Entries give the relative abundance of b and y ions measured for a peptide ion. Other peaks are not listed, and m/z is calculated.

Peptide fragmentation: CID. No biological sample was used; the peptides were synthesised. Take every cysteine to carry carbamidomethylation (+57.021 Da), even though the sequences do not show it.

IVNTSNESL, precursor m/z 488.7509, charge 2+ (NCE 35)
213.160 ; intensité 15 [b2]
219.134 ; intensité 50 [y2]
327.203 ; intensité 25 [b3]
348.177 ; intensité 25 [y3]
428.250 ; intensité 35 [b4]
462.219 ; intensité 60 [y4]
515.282 ; intensité 30 [b5]
549.251 ; intensité 30 [y5]
629.325 ; intensité 30 [b6]
650.299 ; intensité 25 [y6]
758.368 ; intensité 75 [b7]
764.342 ; intensité 20 [y7]
845.400 ; intensité 100 [b8]

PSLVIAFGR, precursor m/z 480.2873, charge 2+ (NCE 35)
185.092 ; intensité 11 [b2]
232.140 ; intensité 4 [y2]
282.169 ; intensité 2 [y5++]
298.176 ; intensité 21 [b3]
379.209 ; intensité 26 [y3]
388.245 ; intensité 5 [y7++]
397.245 ; intensité 45 [b4]
431.761 ; intensité 100 [y8++]
450.246 ; intensité 51 [y4]
510.329 ; intensité 17 [b5]
563.330 ; intensité 90 [y5]
581.366 ; intensité 11 [b6]
662.398 ; intensité 45 [y6]
728.434 ; intensité 4 [b7]
775.482 ; intensité 32 [y7]
785.456 ; intensité 1 [b8]
862.515 ; intensité 14 [y8]

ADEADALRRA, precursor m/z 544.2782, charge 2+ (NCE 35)
187.071 ; intensité 2 [b2]
246.156 ; intensité 1 [y2]
293.693 ; intensité 35 [y5++]
316.114 ; intensité 3 [b3]
351.206 ; intensité 5 [y6++]
387.151 ; intensité 18 [b4]
451.246 ; intensité 100 [y8++]
499.754 ; intensité 7 [b9++]
502.178 ; intensité 3 [b5]
508.760 ; intensité 52 [y9++]
515.341 ; intensité 2 [y4]
586.378 ; intensité 3 [y5]
686.299 ; intensité 2 [b7]
701.405 ; intensité 1 [y6]
842.400 ; intensité 4 [b8]